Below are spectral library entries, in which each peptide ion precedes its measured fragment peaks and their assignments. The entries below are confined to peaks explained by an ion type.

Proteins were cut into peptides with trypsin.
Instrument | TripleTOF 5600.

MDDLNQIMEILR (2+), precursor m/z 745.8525
```
362.098:100 b3
661.370:40 y5
1016.565:39 y8
902.521:36 y7
104.050:32 imm M
774.459:26 y6
86.096:23 imm L/I
530.334:21 y4
401.292:16 y3
288.202:13 y2
247.083:11 b2
175.114:10 y1
1129.620:10 y9
261.092:9 int(ME)
999.548:8 y8-NH3
885.480:8 y7-NH3
717.285:7 b6
243.106:6 int(NQ)
903.536:6 y7 isotope
271.171:6 y2-NH3
475.180:5 b4
572.185:5 b5-NH3
228.136:5 int(LN)
374.169:5 int(IME)
```
Assignment confidence: 0.99